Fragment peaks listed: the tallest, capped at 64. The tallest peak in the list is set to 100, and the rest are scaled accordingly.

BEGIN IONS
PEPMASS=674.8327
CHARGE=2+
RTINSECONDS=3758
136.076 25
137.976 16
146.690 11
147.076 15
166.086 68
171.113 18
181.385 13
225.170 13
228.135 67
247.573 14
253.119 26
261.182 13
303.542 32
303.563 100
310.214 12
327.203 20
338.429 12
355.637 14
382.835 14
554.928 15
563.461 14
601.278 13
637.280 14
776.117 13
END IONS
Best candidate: VQVWAQPTGESF
Confidence: 0.90
Modified residues: none | Calculated monoisotopic mass: 1347.6459 Da | Precursor error: +3.7 ppm | Bonds covered: 5 of 11 | From protein: Alpha-2-HS-glycoprotein (AHSG, A0A5F5Q0V8) | Species: Equus caballus | Neutral mass: 1347.651 Da | Cleavage: one end was not made by the enzyme
Ions assigned: 166.09 (y1), 253.12 (y2), 637.28 (y6), 228.14 (b2), 327.20 (b3)

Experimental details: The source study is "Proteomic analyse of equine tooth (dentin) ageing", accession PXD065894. The sample was sourced from Equus caballus. Sample conditions: material: dentin. Enzyme used for proteolysis: trypsin. Tandem mass spectra were obtained on Q Exactive HF.